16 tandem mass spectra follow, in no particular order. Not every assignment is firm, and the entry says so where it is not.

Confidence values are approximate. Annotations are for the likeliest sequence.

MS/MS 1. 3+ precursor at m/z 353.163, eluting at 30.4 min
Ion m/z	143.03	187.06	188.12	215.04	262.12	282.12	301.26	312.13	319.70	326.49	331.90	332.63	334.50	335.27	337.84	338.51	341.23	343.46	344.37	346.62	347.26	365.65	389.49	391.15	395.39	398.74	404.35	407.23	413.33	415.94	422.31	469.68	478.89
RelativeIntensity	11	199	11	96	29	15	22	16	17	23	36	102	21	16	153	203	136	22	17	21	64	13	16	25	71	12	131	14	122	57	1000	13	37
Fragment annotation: 187.06 a2; 215.04 b2; 262.12 y2; 347.26 precursor-18^3; 391.15 y3; 413.33 y7-18^2; 422.31 y7^2; 478.89 y8^2
Candidates, best first:
  TLLEGEESR + an aluminium ion in place of three protons (+23.958 Da) (site open)	90%
From protein: Keratin, type II cytoskeletal 1 (KRT1, P04264)

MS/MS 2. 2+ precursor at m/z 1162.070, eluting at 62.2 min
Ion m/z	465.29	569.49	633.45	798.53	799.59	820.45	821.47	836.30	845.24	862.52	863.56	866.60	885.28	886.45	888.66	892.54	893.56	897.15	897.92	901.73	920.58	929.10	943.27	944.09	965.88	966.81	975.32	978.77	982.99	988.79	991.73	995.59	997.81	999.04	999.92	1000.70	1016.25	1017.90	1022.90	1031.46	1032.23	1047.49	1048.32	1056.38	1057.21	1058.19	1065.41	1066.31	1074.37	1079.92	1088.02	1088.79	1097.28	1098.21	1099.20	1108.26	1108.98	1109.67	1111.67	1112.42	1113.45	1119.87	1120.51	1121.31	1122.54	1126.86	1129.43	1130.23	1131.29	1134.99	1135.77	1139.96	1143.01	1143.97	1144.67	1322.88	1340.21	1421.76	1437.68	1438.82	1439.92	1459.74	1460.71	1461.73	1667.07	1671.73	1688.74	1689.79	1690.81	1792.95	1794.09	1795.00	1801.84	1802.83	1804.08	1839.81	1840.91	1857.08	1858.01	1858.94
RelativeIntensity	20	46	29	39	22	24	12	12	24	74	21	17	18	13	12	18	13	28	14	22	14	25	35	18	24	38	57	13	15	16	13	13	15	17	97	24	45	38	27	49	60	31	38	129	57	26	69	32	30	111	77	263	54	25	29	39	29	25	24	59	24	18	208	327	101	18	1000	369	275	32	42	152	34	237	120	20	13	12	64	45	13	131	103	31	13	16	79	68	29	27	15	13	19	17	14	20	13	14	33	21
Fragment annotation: 465.29 b4; 633.45 y5; 862.52 y7; 863.56 y7 iso1; 1079.92 b19-18^2
Candidates, best first:
  IITHPNFNGNTLDNDIM[+15.9949]LIK plus an aluminium ion in place of three protons (+23.958 Da), site not determined	35%

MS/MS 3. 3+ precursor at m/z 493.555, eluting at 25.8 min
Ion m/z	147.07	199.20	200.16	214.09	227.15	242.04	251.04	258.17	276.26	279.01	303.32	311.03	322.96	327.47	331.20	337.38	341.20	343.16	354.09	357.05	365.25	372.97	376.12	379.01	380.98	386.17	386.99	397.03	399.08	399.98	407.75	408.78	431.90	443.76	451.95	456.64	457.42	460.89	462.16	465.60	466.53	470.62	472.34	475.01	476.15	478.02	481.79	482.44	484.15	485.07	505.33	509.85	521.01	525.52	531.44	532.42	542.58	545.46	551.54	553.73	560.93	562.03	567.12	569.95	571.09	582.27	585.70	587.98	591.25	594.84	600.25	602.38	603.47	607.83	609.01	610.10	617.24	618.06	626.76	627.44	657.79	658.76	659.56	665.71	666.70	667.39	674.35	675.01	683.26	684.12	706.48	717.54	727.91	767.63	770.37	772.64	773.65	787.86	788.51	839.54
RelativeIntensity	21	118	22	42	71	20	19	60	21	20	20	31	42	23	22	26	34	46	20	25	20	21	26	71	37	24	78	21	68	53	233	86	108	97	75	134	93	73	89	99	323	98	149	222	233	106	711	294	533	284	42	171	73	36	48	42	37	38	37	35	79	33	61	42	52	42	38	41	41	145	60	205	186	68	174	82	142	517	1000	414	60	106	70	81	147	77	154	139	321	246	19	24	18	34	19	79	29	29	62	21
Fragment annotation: 147.07 y1; 199.20 a2; 227.15 b2; 276.26 y2; 341.20 b3; 431.90 y6^2; 456.64 b7^2; 602.38 b9^2; 617.24 b5; 626.76 y9^2; 666.70 b10^2; 683.26 y10^2
Candidates, best first:
  ILNEM[+15.9949]RDQYEK plus an aluminium ion in place of three protons (+23.958 Da), site not determined	90%

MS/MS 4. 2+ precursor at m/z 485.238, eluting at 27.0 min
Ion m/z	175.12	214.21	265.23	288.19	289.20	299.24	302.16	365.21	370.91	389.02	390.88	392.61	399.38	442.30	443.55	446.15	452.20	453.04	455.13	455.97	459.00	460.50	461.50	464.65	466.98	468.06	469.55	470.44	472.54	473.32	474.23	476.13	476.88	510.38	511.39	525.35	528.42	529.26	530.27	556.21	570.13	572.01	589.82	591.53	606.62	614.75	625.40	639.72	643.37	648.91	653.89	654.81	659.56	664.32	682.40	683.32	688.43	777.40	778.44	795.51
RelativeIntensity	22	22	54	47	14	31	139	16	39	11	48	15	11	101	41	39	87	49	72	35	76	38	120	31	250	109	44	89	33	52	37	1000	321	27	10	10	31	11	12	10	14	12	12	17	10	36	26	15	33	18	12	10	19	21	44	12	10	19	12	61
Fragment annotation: 175.12 y1; 214.21 b2; 288.19 y2; 299.24 a3; 442.30 b4; 476.13 precursor-18^2; 510.38 y4-18; 528.42 y4; 625.40 y5-18; 643.37 y5; 664.32 b6-18; 682.40 b6; 683.32 b6 iso1; 795.51 b7
Candidates, best first:
  GRLDSELR and an aluminium ion in place of three protons (+23.958 Da), position not fixed by the fragments	90%

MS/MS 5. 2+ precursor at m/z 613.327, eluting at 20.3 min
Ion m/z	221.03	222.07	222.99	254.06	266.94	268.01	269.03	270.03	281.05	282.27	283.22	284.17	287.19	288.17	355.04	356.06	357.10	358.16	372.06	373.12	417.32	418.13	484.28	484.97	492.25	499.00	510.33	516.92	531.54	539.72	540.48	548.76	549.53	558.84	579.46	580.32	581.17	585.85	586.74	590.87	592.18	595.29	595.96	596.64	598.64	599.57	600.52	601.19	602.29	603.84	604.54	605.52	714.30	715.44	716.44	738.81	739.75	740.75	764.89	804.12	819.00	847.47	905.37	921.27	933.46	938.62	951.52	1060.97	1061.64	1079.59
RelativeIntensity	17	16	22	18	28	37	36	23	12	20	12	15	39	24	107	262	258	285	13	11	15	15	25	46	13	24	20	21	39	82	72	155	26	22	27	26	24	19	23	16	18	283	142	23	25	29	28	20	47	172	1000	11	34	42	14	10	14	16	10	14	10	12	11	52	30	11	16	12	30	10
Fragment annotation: 595.29 a5; 604.54 precursor-18^2; 933.46 b8-18; 1061.64 b9-18
Candidates, best first:
  LRSEIDNVKK plus an aluminium ion in place of three protons (+23.958 Da), site not determined	90%
From protein: Keratin, type II cytoskeletal 1 (KRT1, P04264)

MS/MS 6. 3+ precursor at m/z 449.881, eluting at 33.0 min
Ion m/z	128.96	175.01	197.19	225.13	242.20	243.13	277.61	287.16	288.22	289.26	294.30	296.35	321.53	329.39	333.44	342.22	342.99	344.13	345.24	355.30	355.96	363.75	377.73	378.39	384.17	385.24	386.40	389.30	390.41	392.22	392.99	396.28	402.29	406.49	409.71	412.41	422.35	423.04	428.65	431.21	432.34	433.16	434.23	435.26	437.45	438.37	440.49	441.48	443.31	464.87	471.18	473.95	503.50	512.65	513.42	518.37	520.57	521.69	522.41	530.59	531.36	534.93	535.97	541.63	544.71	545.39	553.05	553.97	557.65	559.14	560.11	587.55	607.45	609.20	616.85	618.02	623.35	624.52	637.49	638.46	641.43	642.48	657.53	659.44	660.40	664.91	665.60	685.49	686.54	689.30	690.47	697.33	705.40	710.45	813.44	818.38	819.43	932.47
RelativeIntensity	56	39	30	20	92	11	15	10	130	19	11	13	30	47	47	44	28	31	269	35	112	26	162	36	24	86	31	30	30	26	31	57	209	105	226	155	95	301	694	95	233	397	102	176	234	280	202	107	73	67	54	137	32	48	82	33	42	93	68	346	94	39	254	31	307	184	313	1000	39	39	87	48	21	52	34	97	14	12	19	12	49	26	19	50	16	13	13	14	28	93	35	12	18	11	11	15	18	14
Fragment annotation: 175.01 y1; 242.20 b2; 288.22 y2; 345.24 b5^2; 385.24 y3-17; 386.40 y3-17 iso1; 389.30 b3; 402.29 y3; 409.71 b6^2; 412.41 y9^3; 473.95 b7^2; 530.59 b8^2 or y4; 544.71 y8-18^2; 553.97 y8^2; 618.02 y9^2; 659.44 y5; 660.40 y5 iso1; 689.30 b5; 690.47 b5 iso1
Candidates, best first:
  IKFEM[+15.9949]EQNLR + an aluminium ion in place of three protons (+23.958 Da) (site open)	90%
From protein: Keratin, type I cytoskeletal 9 (KRT9, P35527)

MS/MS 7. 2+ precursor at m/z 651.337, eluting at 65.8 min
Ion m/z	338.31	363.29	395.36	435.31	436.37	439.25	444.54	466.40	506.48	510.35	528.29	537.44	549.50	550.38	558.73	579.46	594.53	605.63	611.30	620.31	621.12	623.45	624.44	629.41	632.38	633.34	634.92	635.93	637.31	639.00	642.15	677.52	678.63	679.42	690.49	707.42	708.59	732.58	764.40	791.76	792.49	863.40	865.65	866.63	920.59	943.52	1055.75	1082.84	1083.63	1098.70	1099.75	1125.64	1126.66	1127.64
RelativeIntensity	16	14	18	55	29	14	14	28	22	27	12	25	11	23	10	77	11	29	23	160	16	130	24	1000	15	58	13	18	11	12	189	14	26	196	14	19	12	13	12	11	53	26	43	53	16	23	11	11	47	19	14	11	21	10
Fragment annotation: 510.35 y4; 550.38 b5; 623.45 y5; 624.44 y5 iso1; 642.15 precursor-18^2; 679.42 b6; 792.49 b7; 863.40 b8; 865.65 y7
Candidates, best first:
  LALDLEIATYR + an aluminium ion in place of three protons (+23.958 Da) (site open)	80%
  LALDIEIATYR + an aluminium ion in place of three protons (+23.958 Da) (site open)	10%
Leucine and isoleucine cannot be told apart here.

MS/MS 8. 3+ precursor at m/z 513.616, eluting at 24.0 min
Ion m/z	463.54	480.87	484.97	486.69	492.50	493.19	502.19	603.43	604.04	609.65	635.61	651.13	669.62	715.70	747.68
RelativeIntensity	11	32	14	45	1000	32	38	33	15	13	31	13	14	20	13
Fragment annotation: none
Candidates, best first: no confident match

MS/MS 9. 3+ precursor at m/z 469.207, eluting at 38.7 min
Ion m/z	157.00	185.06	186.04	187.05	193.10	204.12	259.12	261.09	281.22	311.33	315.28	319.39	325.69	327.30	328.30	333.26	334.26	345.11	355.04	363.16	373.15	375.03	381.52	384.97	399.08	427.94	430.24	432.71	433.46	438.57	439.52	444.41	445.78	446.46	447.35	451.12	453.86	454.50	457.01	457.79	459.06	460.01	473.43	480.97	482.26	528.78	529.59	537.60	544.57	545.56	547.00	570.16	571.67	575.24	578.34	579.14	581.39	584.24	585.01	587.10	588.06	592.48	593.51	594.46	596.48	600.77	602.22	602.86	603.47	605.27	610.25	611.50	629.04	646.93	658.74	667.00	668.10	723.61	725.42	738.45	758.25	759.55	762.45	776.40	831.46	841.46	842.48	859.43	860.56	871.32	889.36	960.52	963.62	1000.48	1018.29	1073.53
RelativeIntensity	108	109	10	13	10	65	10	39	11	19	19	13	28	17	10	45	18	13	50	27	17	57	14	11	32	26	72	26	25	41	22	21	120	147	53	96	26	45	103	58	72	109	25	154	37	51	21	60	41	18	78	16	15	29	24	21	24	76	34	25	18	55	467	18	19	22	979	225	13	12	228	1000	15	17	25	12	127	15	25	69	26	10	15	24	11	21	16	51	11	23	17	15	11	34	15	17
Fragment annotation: none
Candidates, best first: no confident match

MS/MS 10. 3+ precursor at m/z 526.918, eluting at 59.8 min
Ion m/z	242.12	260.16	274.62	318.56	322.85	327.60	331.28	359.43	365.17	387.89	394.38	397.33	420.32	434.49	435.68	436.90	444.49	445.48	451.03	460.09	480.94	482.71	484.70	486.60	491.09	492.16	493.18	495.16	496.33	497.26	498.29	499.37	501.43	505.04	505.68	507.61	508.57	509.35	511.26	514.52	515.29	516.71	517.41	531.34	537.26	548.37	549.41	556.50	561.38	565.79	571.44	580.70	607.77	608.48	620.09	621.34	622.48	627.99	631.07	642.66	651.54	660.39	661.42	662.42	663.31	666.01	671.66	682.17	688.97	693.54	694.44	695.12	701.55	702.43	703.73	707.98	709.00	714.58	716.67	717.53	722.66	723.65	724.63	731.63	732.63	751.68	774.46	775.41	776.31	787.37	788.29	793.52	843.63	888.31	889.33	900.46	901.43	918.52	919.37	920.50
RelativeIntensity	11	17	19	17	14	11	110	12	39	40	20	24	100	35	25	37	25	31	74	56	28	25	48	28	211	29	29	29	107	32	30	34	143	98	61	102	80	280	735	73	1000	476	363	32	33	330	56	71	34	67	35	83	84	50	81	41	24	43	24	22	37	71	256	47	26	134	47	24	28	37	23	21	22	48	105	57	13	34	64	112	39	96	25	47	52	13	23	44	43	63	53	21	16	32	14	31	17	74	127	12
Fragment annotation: none
Candidates, best first: unassigned

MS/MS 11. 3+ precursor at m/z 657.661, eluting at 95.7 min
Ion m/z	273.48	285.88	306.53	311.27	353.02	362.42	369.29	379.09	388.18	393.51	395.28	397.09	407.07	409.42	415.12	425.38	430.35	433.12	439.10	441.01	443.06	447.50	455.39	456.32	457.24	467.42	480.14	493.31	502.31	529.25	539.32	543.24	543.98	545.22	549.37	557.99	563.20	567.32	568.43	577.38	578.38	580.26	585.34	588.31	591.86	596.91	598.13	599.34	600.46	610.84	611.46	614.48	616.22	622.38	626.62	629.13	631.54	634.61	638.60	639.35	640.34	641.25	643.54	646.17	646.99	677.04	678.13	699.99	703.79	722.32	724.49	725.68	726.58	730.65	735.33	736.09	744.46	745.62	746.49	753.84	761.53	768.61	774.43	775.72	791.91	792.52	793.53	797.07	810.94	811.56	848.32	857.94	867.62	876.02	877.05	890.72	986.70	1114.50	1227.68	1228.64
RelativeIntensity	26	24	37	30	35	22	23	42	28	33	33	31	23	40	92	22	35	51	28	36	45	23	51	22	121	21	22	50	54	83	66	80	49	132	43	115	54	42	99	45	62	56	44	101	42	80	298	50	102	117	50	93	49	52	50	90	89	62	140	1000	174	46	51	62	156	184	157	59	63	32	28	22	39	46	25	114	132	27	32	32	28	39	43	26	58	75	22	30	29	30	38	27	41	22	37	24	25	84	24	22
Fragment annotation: 502.31 y4; 557.99 b10^2; 614.48 b11^2; 631.54 y5; 646.99 y11-18^2; 744.46 y6; 745.62 y6 iso1; 774.43 b7; 986.70 y8; 1114.50 b10; 1227.68 b11; 1228.64 b11 iso1
Candidates, best first:
  AFMTADLPNELIELLEK with an aluminium ion in place of three protons (+23.958 Da) (unlocalised)	40%

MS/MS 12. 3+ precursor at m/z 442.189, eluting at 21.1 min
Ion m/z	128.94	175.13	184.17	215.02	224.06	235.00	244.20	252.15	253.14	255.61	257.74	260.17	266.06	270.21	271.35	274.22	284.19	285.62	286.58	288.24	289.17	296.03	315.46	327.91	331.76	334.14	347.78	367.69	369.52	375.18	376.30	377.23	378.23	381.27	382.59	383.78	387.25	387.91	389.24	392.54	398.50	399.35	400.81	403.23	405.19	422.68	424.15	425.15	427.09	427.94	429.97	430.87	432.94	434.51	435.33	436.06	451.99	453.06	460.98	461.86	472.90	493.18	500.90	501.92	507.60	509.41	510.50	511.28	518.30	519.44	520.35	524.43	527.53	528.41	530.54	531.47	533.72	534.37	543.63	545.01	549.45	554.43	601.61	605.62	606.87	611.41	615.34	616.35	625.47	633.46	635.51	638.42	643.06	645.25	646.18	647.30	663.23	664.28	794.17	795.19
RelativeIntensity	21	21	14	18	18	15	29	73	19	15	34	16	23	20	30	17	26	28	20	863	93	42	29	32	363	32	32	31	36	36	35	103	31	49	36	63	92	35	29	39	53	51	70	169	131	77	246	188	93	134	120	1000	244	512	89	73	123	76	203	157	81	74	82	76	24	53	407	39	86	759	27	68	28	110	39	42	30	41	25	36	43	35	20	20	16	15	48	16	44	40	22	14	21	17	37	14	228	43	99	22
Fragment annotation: 175.13 y1; 252.15 b2; 288.24 y2; 331.76 y5^2; 381.27 b3; 403.23 y3; 472.90 y7^2; 493.18 b4-17; 510.50 b8-18^2; 519.44 b8^2; 528.41 y8-18^2; 663.23 b5; 664.28 b5 iso1; 794.17 b6; 795.19 b6 iso1
Candidates, best first:
  NHEEEMKDLR and an aluminium ion in place of three protons (+23.958 Da), position not fixed by the fragments	90%
From protein: Keratin, type I cytoskeletal 10 (KRT10, P13645)

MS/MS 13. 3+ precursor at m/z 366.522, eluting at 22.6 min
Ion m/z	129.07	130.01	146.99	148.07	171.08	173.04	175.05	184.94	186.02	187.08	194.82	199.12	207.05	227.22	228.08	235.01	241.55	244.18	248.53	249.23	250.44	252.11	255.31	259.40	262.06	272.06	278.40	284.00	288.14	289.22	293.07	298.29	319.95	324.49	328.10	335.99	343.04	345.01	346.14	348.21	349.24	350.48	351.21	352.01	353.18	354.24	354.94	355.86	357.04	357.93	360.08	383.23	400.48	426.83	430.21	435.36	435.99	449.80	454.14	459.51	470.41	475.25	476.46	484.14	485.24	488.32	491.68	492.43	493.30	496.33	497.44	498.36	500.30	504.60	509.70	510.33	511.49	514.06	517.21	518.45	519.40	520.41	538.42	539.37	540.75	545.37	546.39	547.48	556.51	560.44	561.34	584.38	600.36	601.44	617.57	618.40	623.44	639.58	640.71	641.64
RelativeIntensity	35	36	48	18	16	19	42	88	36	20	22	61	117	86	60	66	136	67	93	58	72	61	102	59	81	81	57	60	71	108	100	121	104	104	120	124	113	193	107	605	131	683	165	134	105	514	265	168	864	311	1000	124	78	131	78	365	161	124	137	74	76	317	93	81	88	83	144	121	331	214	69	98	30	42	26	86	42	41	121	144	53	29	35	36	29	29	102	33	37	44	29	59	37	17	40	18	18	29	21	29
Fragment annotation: 146.99 y1; 357.04 b3; 360.08 y3; 426.83 b7^2; 475.25 y4
Candidates, best first:
  LRSEIDNVK plus an aluminium ion in place of three protons (+23.958 Da), site not determined	90%
From protein: Keratin, type II cytoskeletal 1 (KRT1, P04264)

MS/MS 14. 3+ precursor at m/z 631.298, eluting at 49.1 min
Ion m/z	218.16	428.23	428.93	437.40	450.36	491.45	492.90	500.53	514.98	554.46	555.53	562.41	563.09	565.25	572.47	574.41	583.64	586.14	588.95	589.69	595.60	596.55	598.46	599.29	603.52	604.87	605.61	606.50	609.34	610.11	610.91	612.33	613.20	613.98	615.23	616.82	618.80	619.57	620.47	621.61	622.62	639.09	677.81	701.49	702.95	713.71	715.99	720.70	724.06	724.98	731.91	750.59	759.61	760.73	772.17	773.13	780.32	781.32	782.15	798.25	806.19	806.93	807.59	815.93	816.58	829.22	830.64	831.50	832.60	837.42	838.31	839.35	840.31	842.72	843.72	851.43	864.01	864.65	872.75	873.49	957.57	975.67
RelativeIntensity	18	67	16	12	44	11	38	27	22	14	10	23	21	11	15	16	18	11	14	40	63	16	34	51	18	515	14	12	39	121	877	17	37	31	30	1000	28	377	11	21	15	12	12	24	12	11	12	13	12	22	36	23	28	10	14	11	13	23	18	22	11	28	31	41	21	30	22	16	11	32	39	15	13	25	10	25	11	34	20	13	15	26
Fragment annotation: 615.23 b5; 701.49 y6; 724.98 b11^2; 781.32 b12^2
Candidates, best first:
  TLNDM[+15.9949]RQEYEQLIAK plus an aluminium ion in place of three protons (+23.958 Da), site not determined	40%

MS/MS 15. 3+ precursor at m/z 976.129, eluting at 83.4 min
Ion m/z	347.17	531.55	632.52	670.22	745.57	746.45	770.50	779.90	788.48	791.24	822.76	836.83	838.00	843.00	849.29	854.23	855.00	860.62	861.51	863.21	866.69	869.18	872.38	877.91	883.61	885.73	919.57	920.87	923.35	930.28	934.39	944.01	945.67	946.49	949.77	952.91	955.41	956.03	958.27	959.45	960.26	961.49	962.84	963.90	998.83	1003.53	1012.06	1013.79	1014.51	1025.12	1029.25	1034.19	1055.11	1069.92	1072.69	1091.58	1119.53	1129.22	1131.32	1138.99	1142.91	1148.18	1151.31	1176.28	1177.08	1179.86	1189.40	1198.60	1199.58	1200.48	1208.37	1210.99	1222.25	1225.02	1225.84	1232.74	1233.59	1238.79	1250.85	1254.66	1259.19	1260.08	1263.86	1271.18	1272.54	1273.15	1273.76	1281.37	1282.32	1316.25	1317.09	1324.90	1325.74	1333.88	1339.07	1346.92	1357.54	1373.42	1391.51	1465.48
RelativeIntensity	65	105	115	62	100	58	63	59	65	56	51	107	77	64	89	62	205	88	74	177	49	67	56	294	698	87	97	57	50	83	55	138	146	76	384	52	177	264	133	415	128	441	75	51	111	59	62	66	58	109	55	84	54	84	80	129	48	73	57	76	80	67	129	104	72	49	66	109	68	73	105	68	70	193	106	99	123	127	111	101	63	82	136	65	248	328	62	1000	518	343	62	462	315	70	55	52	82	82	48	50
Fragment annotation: 347.17 b3-18; 632.52 y6; 745.57 y7; 746.45 y7 iso1; 788.48 b6; 855.00 b14-18^2 or y22^3; 860.62 y8; 959.45 y9; 960.26 y9 iso1; 1003.53 b8; 1025.12 b17-18^2; 1034.19 b17^2; 1069.92 y19^2; 1072.69 y10; 1091.58 b18^2; 1148.18 b19^2; 1198.60 b20^2; 1233.59 y21^2; 1281.37 y22^2; 1316.25 y23-18^2; 1324.90 y23^2 or b23-18^2
Candidates, best first:
  NYSPYYNTIDDLKDQIVDLTVGNNK with an aluminium ion in place of three protons (+23.958 Da) (unlocalised)	90%
From protein: Keratin, type I cytoskeletal 9 (KRT9, P35527)

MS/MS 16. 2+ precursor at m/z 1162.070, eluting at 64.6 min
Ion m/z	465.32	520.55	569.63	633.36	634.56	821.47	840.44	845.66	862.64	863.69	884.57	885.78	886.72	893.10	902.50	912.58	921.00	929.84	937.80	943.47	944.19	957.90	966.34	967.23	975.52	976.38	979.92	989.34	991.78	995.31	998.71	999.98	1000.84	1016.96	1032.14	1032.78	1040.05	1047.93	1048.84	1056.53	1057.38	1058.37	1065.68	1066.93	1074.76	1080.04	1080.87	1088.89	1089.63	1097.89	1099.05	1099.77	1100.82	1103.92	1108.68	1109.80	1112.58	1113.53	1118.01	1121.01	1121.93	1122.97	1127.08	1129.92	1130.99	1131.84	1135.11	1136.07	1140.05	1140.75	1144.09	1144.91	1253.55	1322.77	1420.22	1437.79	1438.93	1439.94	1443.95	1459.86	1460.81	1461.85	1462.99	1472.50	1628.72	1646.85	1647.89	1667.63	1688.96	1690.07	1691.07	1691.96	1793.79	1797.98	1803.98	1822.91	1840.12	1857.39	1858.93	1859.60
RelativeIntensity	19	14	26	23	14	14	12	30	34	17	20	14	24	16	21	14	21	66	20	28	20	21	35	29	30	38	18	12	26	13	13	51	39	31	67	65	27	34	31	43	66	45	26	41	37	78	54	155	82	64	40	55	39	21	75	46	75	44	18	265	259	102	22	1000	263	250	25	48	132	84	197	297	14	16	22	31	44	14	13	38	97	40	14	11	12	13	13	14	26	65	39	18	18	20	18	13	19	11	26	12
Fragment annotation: 633.36 y5; 1088.89 b19^2; 1108.68 b10; 1109.80 b10 iso1; 1437.79 b13; 1858.93 y16
Candidates, best first:
  IITHPNFNGNTLDNDIM[+15.9949]LIK + an aluminium ion in place of three protons (+23.958 Da) (site open)	40%

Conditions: Material from Homo sapiens was analysed. The study follows which proteins sit near the stress granule protein G3BP1 as stress granules dissolve after arsenite stress is removed. Human HEK293T cells expressing tagged G3BP1 were photo-crosslinked at six recovery time points (0 to 50 min, three replicates each). Crosslinked proteins were then pulled down and quantified label-free to group proteins by their timing. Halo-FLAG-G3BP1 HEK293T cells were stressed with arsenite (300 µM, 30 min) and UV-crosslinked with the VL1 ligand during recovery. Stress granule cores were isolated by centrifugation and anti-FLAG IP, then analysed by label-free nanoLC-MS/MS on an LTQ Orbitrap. Conditions of this sample: strain: HEK293T; material: stress granule cores (cells); genotype: Halo-FLAG-G3BP1 expression; treatment: sodium arsenite stress then recovery, VL1 UV crosslinking; dose: 300 µM arsenite, 30 min; extract: anti-FLAG immunoprecipitation of G3BP1-proximal proteins. The proteins had been digested by trypsin. MS2 spectra: CID, acquired on LTQ Orbitrap. Fragment m/z values are accurate only to about 0.5.